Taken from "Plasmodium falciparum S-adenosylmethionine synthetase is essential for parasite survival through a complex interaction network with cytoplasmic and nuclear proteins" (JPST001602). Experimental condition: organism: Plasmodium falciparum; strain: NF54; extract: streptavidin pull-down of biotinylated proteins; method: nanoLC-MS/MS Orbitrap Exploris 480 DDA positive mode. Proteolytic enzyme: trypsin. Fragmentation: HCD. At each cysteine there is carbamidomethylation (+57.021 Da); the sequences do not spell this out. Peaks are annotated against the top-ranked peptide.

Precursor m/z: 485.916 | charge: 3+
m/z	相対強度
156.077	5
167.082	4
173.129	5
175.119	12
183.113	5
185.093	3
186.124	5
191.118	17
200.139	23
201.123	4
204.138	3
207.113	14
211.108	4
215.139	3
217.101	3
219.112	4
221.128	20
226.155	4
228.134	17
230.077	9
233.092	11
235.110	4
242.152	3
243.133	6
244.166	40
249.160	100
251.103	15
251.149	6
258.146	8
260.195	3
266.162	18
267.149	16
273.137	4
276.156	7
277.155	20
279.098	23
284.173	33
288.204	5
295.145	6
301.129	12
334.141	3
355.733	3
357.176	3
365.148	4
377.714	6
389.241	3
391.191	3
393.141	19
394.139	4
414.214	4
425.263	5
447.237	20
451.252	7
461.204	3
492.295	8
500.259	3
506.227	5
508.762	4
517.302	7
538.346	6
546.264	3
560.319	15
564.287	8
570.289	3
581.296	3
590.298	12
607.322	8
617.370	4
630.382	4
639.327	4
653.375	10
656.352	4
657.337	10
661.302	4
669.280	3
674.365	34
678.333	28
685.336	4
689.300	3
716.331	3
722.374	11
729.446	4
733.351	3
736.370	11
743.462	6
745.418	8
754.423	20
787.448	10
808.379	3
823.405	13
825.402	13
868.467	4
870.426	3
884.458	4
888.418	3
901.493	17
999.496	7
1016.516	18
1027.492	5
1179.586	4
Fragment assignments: y2 (284.173), y3 (447.237), y4 (560.319), y5 (674.365), y6 (787.448), y7 (901.493), y7++ (451.252), y8 (1016.516), y8++ (508.762), y9 (1179.586), y9++ (590.298), b2 (277.155), b5 (669.280), y2-H2O (266.162), y2-NH3 (267.149), y5-NH3 (657.337), y7-NH3 (884.458), y8-NH3 (999.496), y9-H2O++ (581.296), a2 (249.160), internal-YDN (393.141), internal-LYH (414.214), internal-IYDN (506.227)
Matches:
#1 YIYDNINLYHK [almost certain, 99%]
Chemical formula: C69H98N16O19
Calculated monoisotopic mass: 1454.7194 Da
Explained intensity: 40%
Bond coverage: 8 of 10
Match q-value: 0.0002
Order not shown by the fragments: Y1-I2, H10-K11